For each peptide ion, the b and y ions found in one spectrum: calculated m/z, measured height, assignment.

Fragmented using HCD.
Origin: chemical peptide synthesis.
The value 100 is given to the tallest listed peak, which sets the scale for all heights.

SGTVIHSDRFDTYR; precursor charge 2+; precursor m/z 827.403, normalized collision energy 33
1479.686|8% b13
1316.623|3% b12
1215.575|54% b11
1196.544|4% y9
1100.548|2% b10
1059.485|3% y8
972.453|2% y7
953.480|4% b9
857.426|22% y6
797.379|44% b8
783.887|2% y13++
755.376|3% y12++
740.347|3% b13++
704.852|4% y11++
701.325|10% y5
682.352|3% b7
658.815|3% b12++
655.318|9% y10++
608.291|3% b11++
598.776|13% y9++
595.320|10% b6
554.257|5% y4
530.246|2% y8++
458.261|5% b5
439.230|100% y3
345.177|21% b4
338.182|8% y2
246.108|22% b3
175.119|46% y1

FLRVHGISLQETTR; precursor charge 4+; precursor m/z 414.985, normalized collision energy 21
910.526|3% b8
823.494|3% b7
710.410|3% b6
653.388|3% b5
640.859|9% b11++
634.315|3% y5
576.338|24% b10++
512.309|40% b9++
506.257|71% y4
455.767|100% b8++
412.250|21% b7++
384.561|3% b10+++
377.214|57% y3
355.708|4% b6++
317.661|1% y5++
304.180|3% b8+++
276.167|20% y2
189.111|4% y3++
175.119|9% y1

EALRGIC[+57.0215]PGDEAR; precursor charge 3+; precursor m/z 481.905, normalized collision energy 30
804.331|6% y7
800.408|6% b7
657.833|5% y12++
644.300|100% y6
640.378|11% b6
565.772|3% y10++
547.247|24% y5
527.294|2% b5
490.226|10% y4
402.669|4% y7++
375.199|11% y3
322.654|31% y6++
246.156|10% y2
201.087|2% b2
175.119|6% y1

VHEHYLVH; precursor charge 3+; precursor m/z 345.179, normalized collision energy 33
779.383|2% b6
668.352|1% y5
666.299|1% b5
531.293|4% y4
503.236|3% b4
467.730|1% y7++
390.195|2% b6++
368.229|8% y3
366.177|7% b3
334.679|2% y5++
255.145|16% y2
237.135|11% b2
156.077|100% y1